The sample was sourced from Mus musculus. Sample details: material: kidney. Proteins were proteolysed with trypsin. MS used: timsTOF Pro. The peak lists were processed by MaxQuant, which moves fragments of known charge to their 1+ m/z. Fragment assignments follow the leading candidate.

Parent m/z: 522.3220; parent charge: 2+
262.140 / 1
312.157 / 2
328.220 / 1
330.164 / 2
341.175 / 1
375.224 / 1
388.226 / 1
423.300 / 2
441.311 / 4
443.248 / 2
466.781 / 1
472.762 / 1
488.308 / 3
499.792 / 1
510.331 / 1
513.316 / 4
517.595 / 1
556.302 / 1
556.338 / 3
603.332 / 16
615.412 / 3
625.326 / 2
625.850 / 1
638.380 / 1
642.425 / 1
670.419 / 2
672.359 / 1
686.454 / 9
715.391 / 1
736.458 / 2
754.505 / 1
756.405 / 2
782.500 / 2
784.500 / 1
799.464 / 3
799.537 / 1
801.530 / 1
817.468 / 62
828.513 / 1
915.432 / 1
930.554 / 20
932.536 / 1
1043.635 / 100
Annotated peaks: 262.140 y2, 375.224 y3, 488.308 y4, 603.332 y5, 817.468 y6, 930.554 y7, 441.311 b3, 556.338 b4, 782.500 b6, 799.464 y6-H2O, 423.300 b3-H2O, 754.505 a6, 513.316 precursor-H2O++, 1043.635 precursor, 330.164 int(K[hydroxyisobutyryl]D), 443.248 int(LK[hydroxyisobutyryl]D)
Rank 1: LLK[hydroxyisobutyryl]DLIDK, fairly high
PTMs: hydroxyisobutyrylation on K3
Formula: C48H86N10O15
Calculated mass: 1042.6274 Da
Precursor error: +1.9 ppm
Matched intensity: 83%
Bond coverage: 6 of 7
Protein: Endoplasmic reticulum aminopeptidase 1 (Erap1, Q9EQH2)
Species: Mus musculus
Measured neutral mass: 1042.629 Da
Order taken from the database: D7-K8